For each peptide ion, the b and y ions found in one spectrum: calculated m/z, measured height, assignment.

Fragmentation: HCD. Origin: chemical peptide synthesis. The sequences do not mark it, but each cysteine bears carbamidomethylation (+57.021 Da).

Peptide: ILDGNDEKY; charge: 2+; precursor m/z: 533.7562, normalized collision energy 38
840.337=1.00[y7] 310.176=0.92[y2]
182.081=0.52[y1] 953.421=0.52[y8]
725.310=0.50[y6] 227.175=0.33[b2]
439.219=0.31[y3] 554.246=0.15[y4]
443.219=0.04[b8^2] 342.202=0.04[b3]

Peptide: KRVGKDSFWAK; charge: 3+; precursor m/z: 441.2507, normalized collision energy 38
147.113=1.00[y1] 218.150=0.82[y2]
441.293=0.81[b4] 404.229=0.53[y3]
285.198=0.32[b5^2] 285.203=0.32[b2]
684.415=0.31[b6] 569.388=0.29[b5]
638.330=0.20[y5] 771.447=0.16[b7]
918.516=0.15[b8] 551.298=0.14[y4]
753.357=0.13[y6] 459.761=0.11[b8^2]
386.227=0.10[b7^2] 342.711=0.06[b6^2]
588.320=0.05[b10^2] 552.801=0.05[b9^2]
384.272=0.04[b3] 597.325=0.04[y10^2]

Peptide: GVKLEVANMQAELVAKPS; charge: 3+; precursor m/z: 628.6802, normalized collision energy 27
203.103=1.00[y2] 814.467=0.14[y8]
501.303=0.12[y5] 614.387=0.12[y6]
402.235=0.11[y4] 811.467=0.10[b8]
331.198=0.09[y3] 743.430=0.09[y7]
841.469=0.09[b16^2] 626.387=0.07[b6]
942.508=0.07[b9] 942.525=0.07[y9]
697.424=0.06[b7] 571.305=0.05[b11^2]
471.758=0.05[b9^2] 471.766=0.05[y9^2]
635.827=0.04[b12^2] 527.319=0.04[b5]
406.237=0.03[b8^2] 106.050=0.03[y1]
537.287=0.03[y10^2] 535.787=0.02[b10^2]
692.369=0.02[b13^2] 1270.646=0.02[b12]
1070.566=0.02[b10] 307.697=0.02[y6^2]
398.276=0.01[b4] 1141.603=0.01[b11]
741.903=0.01[b14^2] 251.155=0.01[y5^2]
1482.798=0.01[b14] 1553.836=0.01[b15]
777.421=0.01[b15^2] 285.192=0.01[b3]
1383.730=0.01[b13] 349.216=0.01[b7^2]
1187.609=0.01[y11] 407.737=0.01[y8^2]
372.219=0.01[y7^2]

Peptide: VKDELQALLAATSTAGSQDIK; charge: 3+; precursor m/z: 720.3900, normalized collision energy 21
647.336=1.00[y6] 718.373=0.56[y7]
819.421=0.37[y8] 906.453=0.36[y9]
627.359=0.34[b12^2] 1007.500=0.28[y10]
576.835=0.27[b11^2] 541.316=0.27[b10^2]
590.314=0.18[y5] 505.798=0.17[b9^2]
147.113=0.15[y1] 1078.537=0.14[y11]
897.504=0.13[b8] 756.917=0.12[b15^2]
504.254=0.12[y10^2] 721.398=0.11[b14^2]
1010.588=0.10[b9] 449.256=0.10[b8^2]
1081.625=0.09[b10] 713.383=0.09[b6]
260.197=0.08[y2] 784.420=0.08[b7]
1152.662=0.08[b11] 670.875=0.07[b13^2]
785.428=0.07[b16^2] 375.224=0.07[y3]
1007.029=0.07[b20^2] 1149.575=0.07[y12]
503.282=0.06[y4] 950.487=0.06[b19^2]
453.730=0.05[y9^2] 575.291=0.05[y12^2]
539.772=0.05[y11^2] 631.833=0.04[y13^2]
410.214=0.04[y8^2] 585.324=0.04[b5]
1253.710=0.03[b12] 228.171=0.03[b2]
1262.659=0.02[y13] 828.944=0.02[b17^2]
892.973=0.02[b18^2] 392.714=0.02[b7^2]
688.375=0.01[y14^2] 472.240=0.01[b4]
787.923=0.01[y16^2] 723.894=0.01[y15^2]
359.690=0.01[y7^2] 844.465=0.01[y17^2]
343.198=0.01[b3]

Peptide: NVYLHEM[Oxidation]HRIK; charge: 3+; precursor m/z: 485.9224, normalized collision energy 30
621.824=1.00[y9^2] 483.751=0.39[y7^2]
540.293=0.30[y8^2] 627.325=0.14[b5]
214.119=0.13[b2] 671.358=0.11[y10^2]
829.435=0.08[y6] 553.357=0.05[y4]
415.221=0.05[y6^2] 700.392=0.04[y5]
966.494=0.04[y7] 147.113=0.04[y1]
416.298=0.04[y3] 377.182=0.02[b3]
260.197=0.02[y2] 756.367=0.02[b6]
350.700=0.01[y5^2]

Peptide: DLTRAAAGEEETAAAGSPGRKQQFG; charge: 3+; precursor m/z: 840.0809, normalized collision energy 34
885.442=1.00[b9] 1061.549=0.97[y10]
917.495=0.88[y8] 1014.485=0.77[b10]
1132.586=0.74[y11] 699.378=0.59[b7]
1203.623=0.53[y12] 628.341=0.47[b6]
1143.528=0.44[b11] 459.251=0.34[y8^2]
756.400=0.34[b8] 1004.527=0.26[y9]
622.791=0.25[b12^2] 1274.660=0.22[y13]
507.746=0.21[b10^2] 572.267=0.19[b11^2]
566.797=0.16[y11^2] 602.315=0.14[y12^2]
443.225=0.13[b9^2] 531.278=0.13[y10^2]
1244.575=0.12[b12] 486.267=0.11[b4]
229.118=0.11[b2] 223.108=0.10[y2]
557.304=0.10[b5] 1315.612=0.10[b13]
820.442=0.08[y7] 658.310=0.08[b13^2]
502.767=0.08[y9^2] 637.834=0.07[y13^2]
1020.509=0.07[b21^2] 1375.708=0.06[y14]
1084.538=0.05[b22^2] 330.166=0.05[b3]
607.320=0.05[y5] 688.357=0.05[y14^2]
956.461=0.05[b20^2] 351.166=0.04[y3]
382.214=0.03[y6^2]

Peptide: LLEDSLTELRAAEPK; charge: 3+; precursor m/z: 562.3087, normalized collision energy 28
729.875=1.00[y13^2] 786.417=0.24[y14^2]
665.354=0.24[y12^2] 227.175=0.16[b2]
244.166=0.16[y2] 607.841=0.11[y11^2]
721.380=0.08[b13^2] 507.783=0.04[y9^2]
564.325=0.03[y10^2] 1014.558=0.02[y9]
671.361=0.02[b6] 392.737=0.01[y7^2]
356.218=0.01[b3] 147.113=0.01[y1]
784.468=0.01[y7] 457.259=0.01[y8^2]
656.859=0.01[b12^2] 913.510=0.01[y8]
187.108=0.01[y3^2] 515.282=0.01[y5]
373.208=0.01[y3] 558.277=0.01[b5]
471.245=0.01[b4] 772.409=0.01[b7]
444.245=0.01[y4] 621.340=0.01[b11^2]
1214.674=0.01[y11]

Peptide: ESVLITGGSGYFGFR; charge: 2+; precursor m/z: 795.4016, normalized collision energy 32
1048.485=1.00[y10] 947.437=0.44[y9]
1161.569=0.39[y11] 316.150=0.32[b3]
429.234=0.15[b4] 1274.653=0.14[y12]
890.416=0.12[y8] 746.362=0.06[y6]
217.082=0.06[b2] 833.394=0.05[y7]
526.277=0.04[y4] 379.209=0.03[y3]
175.119=0.03[y1] 689.341=0.02[y5]
542.318=0.01[b5] 1373.721=0.01[y13]
524.746=0.01[y10^2] 322.187=0.01[y2]
643.366=0.01[b6] 417.201=0.01[y7^2]

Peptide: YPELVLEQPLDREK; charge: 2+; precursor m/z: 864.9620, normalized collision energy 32
1127.605=1.00[y9] 757.420=0.71[y6]
1226.674=0.55[y10] 1014.521=0.55[y8]
390.166=0.49[b3] 783.430=0.44[y13^2]
885.479=0.41[y7] 503.250=0.33[b4]
432.257=0.29[y3] 261.123=0.25[b2]
1339.758=0.23[y11] 602.318=0.23[b5]
1468.801=0.21[y12] 670.383=0.13[y11^2]
715.403=0.09[b6] 844.445=0.08[b7]
547.283=0.07[y4] 972.504=0.06[b8]
734.904=0.06[y12^2] 564.306=0.04[y9^2]
613.841=0.03[y10^2] 1565.853=0.02[y13]
791.909=0.02[b13^2] 660.367=0.02[y5]
147.113=0.02[y1] 727.388=0.02[b12^2]
1297.667=0.02[b11] 276.155=0.01[y2]
507.764=0.01[y8^2] 1582.811=0.01[b13]
443.243=0.01[y7^2] 1453.769=0.01[b12]